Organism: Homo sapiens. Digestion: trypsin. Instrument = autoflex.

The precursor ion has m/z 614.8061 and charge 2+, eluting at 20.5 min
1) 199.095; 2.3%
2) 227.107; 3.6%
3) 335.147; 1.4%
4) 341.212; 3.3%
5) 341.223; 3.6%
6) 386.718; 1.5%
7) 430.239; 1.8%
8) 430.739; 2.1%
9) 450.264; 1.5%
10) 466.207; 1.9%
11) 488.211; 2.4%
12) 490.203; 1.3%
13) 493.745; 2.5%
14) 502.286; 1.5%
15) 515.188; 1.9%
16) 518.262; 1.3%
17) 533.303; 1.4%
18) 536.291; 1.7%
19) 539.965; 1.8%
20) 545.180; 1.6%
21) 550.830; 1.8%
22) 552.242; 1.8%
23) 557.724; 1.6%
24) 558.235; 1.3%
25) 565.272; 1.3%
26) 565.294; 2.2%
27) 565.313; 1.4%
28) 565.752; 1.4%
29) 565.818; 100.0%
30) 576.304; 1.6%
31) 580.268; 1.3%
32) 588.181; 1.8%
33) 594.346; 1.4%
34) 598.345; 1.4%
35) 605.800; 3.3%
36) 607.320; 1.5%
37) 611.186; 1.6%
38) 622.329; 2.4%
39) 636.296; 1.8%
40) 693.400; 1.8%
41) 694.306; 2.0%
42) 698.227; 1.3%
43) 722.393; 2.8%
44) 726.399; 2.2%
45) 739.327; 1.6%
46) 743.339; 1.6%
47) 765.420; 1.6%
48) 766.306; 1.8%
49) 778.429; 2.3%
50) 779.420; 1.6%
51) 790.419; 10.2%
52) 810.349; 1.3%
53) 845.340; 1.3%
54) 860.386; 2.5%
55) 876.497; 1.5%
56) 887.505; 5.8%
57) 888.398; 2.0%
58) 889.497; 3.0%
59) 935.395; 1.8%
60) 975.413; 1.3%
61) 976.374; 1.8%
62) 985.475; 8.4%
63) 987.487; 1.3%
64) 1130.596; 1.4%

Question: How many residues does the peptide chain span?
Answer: Length: 11 residues.

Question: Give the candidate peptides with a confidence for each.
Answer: SRPPPSVS(+79.97)PPK (confidence 98%)

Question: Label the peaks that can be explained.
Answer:
- y(3), 341.223
- y(4)-H2O, 490.203
- precursor-H3PO4^2, 565.818
- precursor-H2O^2, 605.800
- b(6), 622.329
- y(7)-H3PO4, 693.400
- y(6), 694.306
- b(8)-H3PO4, 790.419
- y(9)-H3PO4, 887.505
- b(8), 888.398
- y(9), 985.475

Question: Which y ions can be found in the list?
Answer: y3, y6 and y9.

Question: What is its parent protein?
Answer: Lysine-specific demethylase 2B (KDM2B, Q8NHM5), residues 1024 to 1034.